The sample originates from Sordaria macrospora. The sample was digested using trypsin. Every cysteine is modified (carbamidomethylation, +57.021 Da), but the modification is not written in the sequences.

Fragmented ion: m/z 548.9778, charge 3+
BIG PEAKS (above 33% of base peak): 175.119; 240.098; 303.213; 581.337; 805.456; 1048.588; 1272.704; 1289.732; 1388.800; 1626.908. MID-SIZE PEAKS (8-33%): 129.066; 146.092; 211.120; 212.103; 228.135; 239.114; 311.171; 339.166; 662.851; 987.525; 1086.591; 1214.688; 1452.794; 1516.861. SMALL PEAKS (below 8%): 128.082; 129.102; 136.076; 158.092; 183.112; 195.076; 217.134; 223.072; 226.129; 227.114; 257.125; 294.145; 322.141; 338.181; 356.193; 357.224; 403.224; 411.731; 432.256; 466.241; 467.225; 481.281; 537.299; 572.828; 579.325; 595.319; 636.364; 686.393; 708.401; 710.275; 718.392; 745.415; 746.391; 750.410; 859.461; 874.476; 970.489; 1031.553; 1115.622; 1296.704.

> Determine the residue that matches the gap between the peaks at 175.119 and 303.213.
The gap is 128.094, which matches lysine (K), residue mass 128.095.

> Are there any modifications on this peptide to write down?
The answer is no.

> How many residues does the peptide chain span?
Length: 13 residues.

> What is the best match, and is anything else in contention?
QQVQLSRPLYEKR - 0.99

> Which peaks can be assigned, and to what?
1289.732 y10, 1388.800 y11, 303.213 y2, 805.456 y6, 240.098 b2-NH3, 581.337 y9 2+, 1048.588 y8, 175.119 y1, 1272.704 y10-NH3, 239.114 b2-H2O, 339.166 b3-NH3, 662.851 b11-H2O 2+, 1516.861 y12, 228.135 internal QV, 1452.794 b12-H2O, 257.125 b2, 338.181 b3-H2O, 356.193 b3, 481.281 y7 2+, 411.731 b7-H2O 2+, 595.319 y4, 136.076 Imm-Y, 686.393 y11-NH3 2+, 636.364 y10-H2O 2+, 466.241 b4-H2O, 572.828 y9-NH3 2+, 432.256 y3, 1031.553 y8-NH3, 579.325 b5-H2O, 357.224 internal LSR, 708.401 y5, 158.092 y1-NH3, 467.225 b4-NH3

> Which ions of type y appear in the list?
y1, y2, y3, y4, y5, y6, y7, y8, y9, y10, y11 and y12.

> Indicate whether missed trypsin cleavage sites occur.
Uncut after K12; total 1.